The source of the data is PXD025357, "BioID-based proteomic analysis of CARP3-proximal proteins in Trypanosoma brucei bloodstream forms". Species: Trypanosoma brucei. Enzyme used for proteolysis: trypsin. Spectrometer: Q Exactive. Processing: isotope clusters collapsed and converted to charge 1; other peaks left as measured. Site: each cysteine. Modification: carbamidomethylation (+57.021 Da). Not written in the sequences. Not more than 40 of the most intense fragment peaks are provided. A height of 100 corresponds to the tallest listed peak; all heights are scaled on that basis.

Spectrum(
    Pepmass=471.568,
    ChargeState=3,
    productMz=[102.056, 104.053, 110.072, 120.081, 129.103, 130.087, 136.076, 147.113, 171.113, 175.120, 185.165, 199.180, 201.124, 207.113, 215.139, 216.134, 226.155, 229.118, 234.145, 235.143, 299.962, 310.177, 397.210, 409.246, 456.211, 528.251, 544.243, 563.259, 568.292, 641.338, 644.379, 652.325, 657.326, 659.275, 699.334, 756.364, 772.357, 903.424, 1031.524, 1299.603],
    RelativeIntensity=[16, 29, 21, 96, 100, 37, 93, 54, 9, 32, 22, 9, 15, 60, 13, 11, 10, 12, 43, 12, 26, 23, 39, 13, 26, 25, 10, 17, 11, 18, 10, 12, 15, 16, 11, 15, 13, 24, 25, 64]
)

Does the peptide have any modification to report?
Yes, the peptide carries oxidation on M8.

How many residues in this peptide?
11 residues long.

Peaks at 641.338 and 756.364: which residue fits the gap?
The gap is 115.026, which matches aspartate (D), residue mass 115.027.

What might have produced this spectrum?
IDHKFDLM(ox)YSK
Assignment confidence: very likely
Also possible: IDH(ox)KFDLMYSK (long shot)
These differ only in where the modification sits.

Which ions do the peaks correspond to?
mz,ion
104.05,immonium M
110.07,immonium H
120.08,immonium F
129.10,y1-H2O
130.09,y1-NH3
136.08,immonium Y
147.11,y1
201.12,a2
216.13,y2-H2O
229.12,b2
234.15,y2
397.21,y3
544.24,y4
641.34,b5
657.33,y5
756.36,b6
772.36,y6
1299.60,y10

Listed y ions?
y1, y2, y3, y4, y5, y6 and y10.